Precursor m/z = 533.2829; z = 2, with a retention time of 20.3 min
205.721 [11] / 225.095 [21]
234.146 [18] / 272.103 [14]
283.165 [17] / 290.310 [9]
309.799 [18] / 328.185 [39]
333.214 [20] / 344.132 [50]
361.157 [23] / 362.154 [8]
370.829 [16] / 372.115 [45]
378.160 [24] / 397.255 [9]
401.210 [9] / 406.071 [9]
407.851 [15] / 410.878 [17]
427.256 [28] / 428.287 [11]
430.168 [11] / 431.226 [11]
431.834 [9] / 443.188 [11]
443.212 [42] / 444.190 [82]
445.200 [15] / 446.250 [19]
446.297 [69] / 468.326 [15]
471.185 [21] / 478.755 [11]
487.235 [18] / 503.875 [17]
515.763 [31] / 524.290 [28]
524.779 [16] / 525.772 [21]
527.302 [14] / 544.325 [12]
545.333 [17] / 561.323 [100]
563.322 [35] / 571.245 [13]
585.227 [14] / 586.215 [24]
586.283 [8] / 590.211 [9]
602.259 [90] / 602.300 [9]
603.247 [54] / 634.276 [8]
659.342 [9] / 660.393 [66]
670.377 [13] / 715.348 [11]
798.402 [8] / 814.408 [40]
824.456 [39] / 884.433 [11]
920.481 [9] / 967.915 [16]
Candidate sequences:
1) QNYVDLVSK: near certain, 99%
Mods: none | Elemental formula: C47H76N12O16 | Calculated mass: 1064.5502 Da | Error: +1.0 ppm | Precursor neutral mass: 1064.551 Da | Residues the ladder does not order: Q1-Y3, S8-K9
Interpreted peaks:
m/z 225.095: b2-H2O
m/z 234.146: y2
m/z 328.185: internal-VDL
m/z 333.214: y3
m/z 427.256: internal-VDLV
m/z 428.287: y4-H2O
m/z 446.297: y4
m/z 487.235: b4-H2O
m/z 524.779: precursor-NH3++
m/z 561.323: y5
m/z 602.259: b5-H2O
m/z 603.247: b5-NH3
m/z 660.393: y6
m/z 715.348: b6-H2O
m/z 814.408: b7-H2O
m/z 920.481: y8-NH3

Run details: Sample: Ovis aries. Peptides were generated by digestion with trypsin. Instrument for these spectra: timsTOF Pro.